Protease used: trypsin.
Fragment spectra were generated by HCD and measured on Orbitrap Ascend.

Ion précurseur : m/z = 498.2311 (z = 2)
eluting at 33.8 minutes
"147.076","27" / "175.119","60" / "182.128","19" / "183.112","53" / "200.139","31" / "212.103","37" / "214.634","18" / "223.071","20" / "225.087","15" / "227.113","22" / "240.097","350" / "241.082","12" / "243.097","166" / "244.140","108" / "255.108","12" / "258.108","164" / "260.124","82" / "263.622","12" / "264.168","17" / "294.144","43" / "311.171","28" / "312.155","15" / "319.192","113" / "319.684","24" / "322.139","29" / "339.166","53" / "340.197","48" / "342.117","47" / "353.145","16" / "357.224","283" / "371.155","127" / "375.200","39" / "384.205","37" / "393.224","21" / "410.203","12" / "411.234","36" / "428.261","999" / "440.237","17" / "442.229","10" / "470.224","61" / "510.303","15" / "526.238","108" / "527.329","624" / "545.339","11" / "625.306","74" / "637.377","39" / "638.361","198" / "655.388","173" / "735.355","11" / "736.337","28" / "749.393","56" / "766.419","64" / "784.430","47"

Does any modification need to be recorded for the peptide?
Yes, record acetylation on the N-terminus and phosphorylation on S7.

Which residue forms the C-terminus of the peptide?
Arginine (R)

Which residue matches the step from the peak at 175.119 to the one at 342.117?
That is a gap of 166.998, so it matches serine (S) with phosphorylation (residue mass 166.998).

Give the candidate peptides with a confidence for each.
  [Acetyl]-AEQVALS[Phospho]R, firm, 99%

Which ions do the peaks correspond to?
y1+ (175.119); y4-H3PO4++ (214.634); b2-H2O+ (225.087); int EQ-H2O (240.097); b2+ (243.097); y2-H3PO4+ (244.140); y4-NH3++ (255.108); int EQ (258.108); y4++ (263.622); y5-H3PO4++ (264.168); y2+ (342.117); b3-H2O+ (353.145); y3-H3PO4+ (357.224); b3+ (371.155); y4-H3PO4+ (428.261); a4+ (442.229); b4+ (470.224); y4+ (526.238); y5-H3PO4+ (527.329); y5+ (625.306); y6-H3PO4+ (655.388); y6-H2O+ (735.355); y6-NH3+ (736.337); y7-H3PO4+ (784.430)

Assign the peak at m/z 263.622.
m/z 263.622 is assigned as y4++, that is, the last 4 residues (ALSR), charge 2+.